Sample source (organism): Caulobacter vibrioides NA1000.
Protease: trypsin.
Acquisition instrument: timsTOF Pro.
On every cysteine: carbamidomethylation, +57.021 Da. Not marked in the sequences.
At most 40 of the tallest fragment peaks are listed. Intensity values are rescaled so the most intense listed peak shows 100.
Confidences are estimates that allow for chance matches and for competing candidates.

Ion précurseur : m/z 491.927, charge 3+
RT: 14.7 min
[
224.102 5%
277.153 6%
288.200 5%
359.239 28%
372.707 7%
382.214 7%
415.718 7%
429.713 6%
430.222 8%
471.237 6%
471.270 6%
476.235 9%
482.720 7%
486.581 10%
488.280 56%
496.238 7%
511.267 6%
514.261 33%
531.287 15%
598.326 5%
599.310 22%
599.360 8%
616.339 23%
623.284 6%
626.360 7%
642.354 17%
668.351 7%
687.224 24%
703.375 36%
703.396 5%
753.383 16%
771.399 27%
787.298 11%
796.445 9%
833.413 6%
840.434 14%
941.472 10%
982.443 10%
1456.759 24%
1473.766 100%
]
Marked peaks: y2 = 288.200, y3 = 359.239, y4 = 488.280, y5 = 616.339, y6 = 703.375, b4 = 514.261, b5 = 642.354, b6 = 771.399, b7²⁺ = 429.713, y5-H2O = 598.326, y5-NH3 = 599.310, b6-H2O = 753.383, parent = 1473.766
Shortlist:
#1 LREDKESQEALR (0.99)
Elemental formula: C60H104N20O23
Intensity explained: 60%
Bonds covered: 7 of 11
Protein: DNA 3'-5' helicase (addA, A0A0H3CCR6)
Protein's organism: Caulobacter vibrioides
Order taken from the database: L1-D4, L11-R12